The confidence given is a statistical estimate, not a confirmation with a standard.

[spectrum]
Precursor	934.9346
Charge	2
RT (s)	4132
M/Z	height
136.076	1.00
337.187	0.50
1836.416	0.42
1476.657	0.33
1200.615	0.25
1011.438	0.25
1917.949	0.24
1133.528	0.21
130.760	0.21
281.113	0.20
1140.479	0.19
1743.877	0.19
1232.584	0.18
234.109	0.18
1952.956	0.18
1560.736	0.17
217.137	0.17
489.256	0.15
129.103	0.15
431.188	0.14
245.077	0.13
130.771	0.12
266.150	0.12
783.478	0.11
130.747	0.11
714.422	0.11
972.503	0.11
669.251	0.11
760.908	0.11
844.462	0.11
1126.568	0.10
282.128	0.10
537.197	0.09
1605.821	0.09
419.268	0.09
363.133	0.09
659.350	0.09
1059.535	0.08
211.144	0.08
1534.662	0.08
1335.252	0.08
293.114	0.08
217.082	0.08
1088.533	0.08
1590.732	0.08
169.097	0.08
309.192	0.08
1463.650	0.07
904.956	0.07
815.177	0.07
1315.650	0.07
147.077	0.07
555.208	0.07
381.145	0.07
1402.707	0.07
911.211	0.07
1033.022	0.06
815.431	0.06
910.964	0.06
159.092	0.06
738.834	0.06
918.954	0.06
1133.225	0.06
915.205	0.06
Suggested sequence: MIIDKLEEDINSSM(+15.99)TN
Reliability: 90%
Alternative assignments: none in contention
Chemical formula: C76H129N19O31S2; Calculated mass: 1867.8543 Da; Mass error: +0.2 ppm; Protein match: Poly(rC)-binding protein 1 (PCBP1, Q15365); Position in protein: 74-89
Peak assignments:
b10	1200.615
y2	234.109
y14-CH4SO	1560.736
a2	217.137
b6	714.422
b8	972.503
y6	669.251
y5-H2O	537.197
y3-H2O	363.133
y2-NH3	217.082
y5	555.208
y3	381.145

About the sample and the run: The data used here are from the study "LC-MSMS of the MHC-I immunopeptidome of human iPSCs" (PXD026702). Source organism: Homo sapiens. Recorded for this sample: strain: Fibro-iPSC; material: cells; treatment: untreated; extract: MHC class I immunoprecipitation (W6/32). Peptides analyzed as is, no protease digest. The instrument in this experiment was Q Exactive HF.